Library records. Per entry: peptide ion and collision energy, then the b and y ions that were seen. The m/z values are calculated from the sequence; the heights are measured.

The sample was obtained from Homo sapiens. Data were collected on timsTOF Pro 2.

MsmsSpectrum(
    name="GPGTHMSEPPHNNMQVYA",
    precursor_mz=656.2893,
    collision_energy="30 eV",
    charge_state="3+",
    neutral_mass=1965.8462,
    msms=[(253.118, 48.1, "y2"), (313.151, 61.4, "b4"), (352.187, 64.8, "y3"), (450.210, 29.6, "b5"), (480.245, 49.4, "y4"), (621.770, 100.0, "b12 2+"), (650.293, 85.8, "y11 2+"), (678.791, 93.6, "b13 2+"), (744.311, 77.7, "b14 2+"), (759.329, 44.2, "y13 2+"), (797.325, 55.8, "b8"), (808.341, 50.6, "b15 2+"), (857.875, 82.4, "b16 2+"), (939.406, 55.8, "b17 2+"), (1128.489, 38.2, "b11")]
)

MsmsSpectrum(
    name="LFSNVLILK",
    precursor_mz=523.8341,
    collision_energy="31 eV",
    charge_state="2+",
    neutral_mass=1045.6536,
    msms=[(261.160, 53.9, "b2"), (373.281, 51.5, "y3"), (486.365, 57.2, "y4"), (561.303, 42.1, "b5"), (585.433, 36.0, "y5"), (674.387, 20.5, "b6"), (699.476, 28.6, "y6"), (786.508, 100.0, "y7"), (933.577, 52.5, "y8")]
)

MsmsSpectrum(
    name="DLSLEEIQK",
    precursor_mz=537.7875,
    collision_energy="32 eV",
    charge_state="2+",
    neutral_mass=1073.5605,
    msms=[(229.118, 32.1, "b2"), (275.171, 27.3, "y2"), (388.255, 36.8, "y3"), (517.298, 28.4, "y4"), (558.277, 26.1, "b5"), (646.341, 30.2, "y5"), (687.320, 13.6, "b6"), (759.425, 38.9, "y6"), (846.457, 100.0, "y7")]
)

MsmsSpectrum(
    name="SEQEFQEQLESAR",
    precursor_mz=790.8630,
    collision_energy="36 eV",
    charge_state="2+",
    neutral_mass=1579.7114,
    msms=[(217.082, 4.3, "b2"), (246.156, 7.8, "y2"), (333.188, 59.8, "y3"), (345.140, 37.5, "b3"), (462.231, 87.7, "y4"), (474.183, 62.6, "b4"), (575.315, 65.8, "y5"), (621.251, 35.6, "b5"), (703.373, 75.7, "y6"), (749.310, 46.0, "b6"), (832.416, 100.0, "y7"), (878.353, 24.3, "b7"), (960.474, 86.1, "y8"), (1006.411, 19.7, "b8"), (1107.543, 67.8, "y9"), (1119.495, 13.2, "b9"), (1236.585, 28.4, "y10"), (1248.538, 12.7, "b10"), (1335.570, 5.3, "b11"), (1364.644, 5.4, "y11"), (1406.607, 2.1, "b12")]
)

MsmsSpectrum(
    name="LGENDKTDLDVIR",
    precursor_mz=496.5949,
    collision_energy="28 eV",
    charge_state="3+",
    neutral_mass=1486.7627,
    msms=[(288.203, 59.5, "y2"), (387.271, 66.0, "y3"), (437.201, 55.2, "b8 2+"), (480.280, 65.2, "y8 2+"), (502.298, 45.2, "y4"), (529.225, 49.8, "b5"), (537.793, 57.9, "y9 2+"), (551.257, 84.6, "b10 2+"), (594.815, 57.9, "y10 2+"), (615.382, 55.2, "y5"), (657.320, 3.9, "b6"), (659.336, 66.0, "y11 2+"), (687.847, 100.0, "y12 2+"), (730.409, 68.4, "y6"), (831.457, 72.6, "y7"), (873.395, 38.6, "b8"), (959.552, 36.7, "y8"), (1200.574, 29.3, "b11")]
)